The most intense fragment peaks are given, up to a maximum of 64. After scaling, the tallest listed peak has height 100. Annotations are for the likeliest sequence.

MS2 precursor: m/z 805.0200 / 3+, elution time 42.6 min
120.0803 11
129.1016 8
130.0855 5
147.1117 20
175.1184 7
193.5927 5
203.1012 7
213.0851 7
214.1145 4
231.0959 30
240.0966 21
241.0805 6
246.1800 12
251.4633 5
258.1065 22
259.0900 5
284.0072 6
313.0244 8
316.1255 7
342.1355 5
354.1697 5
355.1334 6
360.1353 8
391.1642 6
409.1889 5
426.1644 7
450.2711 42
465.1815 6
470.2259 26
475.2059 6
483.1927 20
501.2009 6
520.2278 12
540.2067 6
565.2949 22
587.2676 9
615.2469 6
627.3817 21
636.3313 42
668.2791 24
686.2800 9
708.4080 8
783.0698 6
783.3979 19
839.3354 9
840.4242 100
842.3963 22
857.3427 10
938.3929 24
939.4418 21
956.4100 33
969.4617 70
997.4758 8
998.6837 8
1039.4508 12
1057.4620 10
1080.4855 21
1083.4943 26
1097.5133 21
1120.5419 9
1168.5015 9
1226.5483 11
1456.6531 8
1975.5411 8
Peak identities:
147.1117	y1 +K
246.1800	y2 +V
450.2711	y4 +GF
565.2949	y5 +D
636.3313	y6 +A
783.3979	y7 +F
840.4242	y8 +G
969.4617	y9 +E
1097.5133	y10 +Q
1226.5483	y11 +E
1456.6531	y13 +TE
316.1255	b5
501.2009	b8 +GGA
615.2469	b10 +GG
686.2800	b11 +A
857.3427	b14 +GGG
956.4100	b15 +V
1057.4620	b16 +T
129.1016	y1-18
130.0855	y1-17
1080.4855	y10-17
355.1334	b6-18
483.1927	b8-18
540.2067	b9-18
668.2791	b11-18
839.3354	b14-18
938.3929	b15-18
1039.4508	b16-18
1168.5015	b17-18
203.1012	internal TE-28
213.0851	internal TE-18
231.0959	internal TE
240.0966	internal EQ-18
241.0805	internal EE-18
258.1065	internal EQ
259.0900	internal EE
360.1353	internal TEE
120.0803	F immonium
Rank 1: GGGSGGGAGGAGGGVTEEQEGFADGFVK isolated at M+1 (confidence 90%)
Modifications: none
Chemical formula: C100H150N30O40
Matched intensity: 73%
Bonds covered: 17 of 27
Species: Homo sapiens
Stretches of unproven order: G1-G5, G6-A8, G25-F26

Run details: The sample is from Homo sapiens. Enzyme used for proteolysis: trypsin. Fragmentation was carried out by HCD.